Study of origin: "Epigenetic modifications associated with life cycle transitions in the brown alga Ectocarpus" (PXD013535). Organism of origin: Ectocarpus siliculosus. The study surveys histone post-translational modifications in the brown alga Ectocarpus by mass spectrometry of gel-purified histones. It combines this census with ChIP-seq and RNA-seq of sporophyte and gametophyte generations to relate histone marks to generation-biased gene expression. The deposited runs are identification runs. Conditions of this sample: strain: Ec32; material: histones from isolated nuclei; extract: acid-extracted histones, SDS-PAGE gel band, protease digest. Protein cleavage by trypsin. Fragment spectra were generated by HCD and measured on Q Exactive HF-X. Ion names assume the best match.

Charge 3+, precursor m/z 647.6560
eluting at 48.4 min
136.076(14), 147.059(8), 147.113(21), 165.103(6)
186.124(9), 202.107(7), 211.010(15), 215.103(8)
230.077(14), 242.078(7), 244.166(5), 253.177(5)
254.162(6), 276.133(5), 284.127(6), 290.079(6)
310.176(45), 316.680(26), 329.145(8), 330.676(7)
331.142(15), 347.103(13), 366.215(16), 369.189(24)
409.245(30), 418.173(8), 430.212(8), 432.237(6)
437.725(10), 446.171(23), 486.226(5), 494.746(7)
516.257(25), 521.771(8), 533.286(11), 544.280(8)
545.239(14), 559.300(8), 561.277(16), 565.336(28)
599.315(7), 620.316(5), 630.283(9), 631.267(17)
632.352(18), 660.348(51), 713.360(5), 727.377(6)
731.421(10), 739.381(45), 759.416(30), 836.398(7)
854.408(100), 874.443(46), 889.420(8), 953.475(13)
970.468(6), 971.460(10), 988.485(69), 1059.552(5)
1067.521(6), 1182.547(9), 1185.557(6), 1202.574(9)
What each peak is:
ion	m/z
imm(Y)	136.076
y1	147.113
internal VD	215.103
internal DN	230.077
b2	276.133
internal DC(pam)	290.079
y2	310.176
internal VDN	329.145
b5^2	330.676
internal C(pam)GV	331.142
internal DC(pam)G	347.103
y3	409.245
internal C(pam)GVV	430.212
b3	432.237
b7^2	437.725
internal VDC(pam)G	446.171
b8^2	494.746
a4	533.286
b9^2	544.280
b4	561.277
y5	565.336
a5	632.352
b5	660.348
a6	731.421
y6	739.381
b6	759.416
y7-H2O	836.398
y7	854.408
b7	874.443
b15-NH3^2	889.420
y8	953.475
b8-H2O	970.468
b8-NH3	971.460
b8	988.485
y9	1067.521
y10	1182.547
b10-NH3	1185.557
b10	1202.574
Suggested sequence: FQREVVDNVDC(pam)GVVYK (confidence 0.90)
Elemental formula: C85H133N23O27S
Calculated mass: 1939.9462 Da
Share of listed intensity explained: 74%
Backbone bonds with an ion: 13 of 15
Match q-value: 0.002
Protein: Adhesin domain-containing protein (Esi_0024_0144, D8LJ91)
Position in protein: 78-93
Protein's organism: Ectocarpus siliculosus
Order not fixed by the main ion series: F1-Q2, G12-V13